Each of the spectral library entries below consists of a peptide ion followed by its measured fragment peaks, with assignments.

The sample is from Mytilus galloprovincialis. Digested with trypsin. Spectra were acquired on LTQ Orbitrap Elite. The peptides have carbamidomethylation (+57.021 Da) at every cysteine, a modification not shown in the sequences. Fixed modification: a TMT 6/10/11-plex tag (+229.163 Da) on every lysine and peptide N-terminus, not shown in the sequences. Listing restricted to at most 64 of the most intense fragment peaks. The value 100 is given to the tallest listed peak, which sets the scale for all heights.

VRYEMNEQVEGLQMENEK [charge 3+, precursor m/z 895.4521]
(101.071 17) imm(Q)
(102.055 14) imm(E)
(230.170 54) whole tag
(253.242 58)
(255.261 85)
(257.367 11)
(259.275 67)
(261.269 92)
(362.009 10)
(376.277 46) y(1)
(505.318 20) y(2)
(619.361 76) y(3)
(730.398 19) y(4)-H2O
(748.403 78) y(4)
(760.419 30) b(4)-NH3
(839.522 11)
(851.775 12)
(864.778 10)
(879.442 92) y(5)
(891.461 17) b(5)-NH3
(938.366 11)
(947.455 11)
(974.149 10)
(989.484 14) y(6)-H2O
(990.484 26) y(6)-NH3
(1005.502 20) b(6)-NH3
(1007.502 53) y(6)
(1022.527 15) b(6)
(1042.475 10)
(1103.814 12)
(1120.574 28) y(7)
(1123.573 49) a(7)
(1151.572 67) b(7)
(1165.988 12)
(1168.590 16)
(1177.601 56) y(8)
(1180.748 10)
(1246.757 14)
(1248.335 12)
(1251.627 41) a(8)
(1252.939 11)
(1262.595 24) b(8)-NH3
(1279.635 52) b(8)
(1288.617 12)
(1289.632 22) y(9)-NH3
(1306.651 27) y(9)
(1350.692 24)
(1351.706 46)
(1377.312 13)
(1463.698 12)
(1476.401 15)
(1479.735 37)
(1505.622 13)
(1507.729 19) b(10)
(1531.985 12)
(1536.769 18) a(11)
(1564.113 12)
(1564.766 40) b(11)
(1593.495 14)
(1632.824 16)
(1647.822 15)
(1649.845 100)
(1702.445 15)
(1927.897 17)
Conf.: almost certain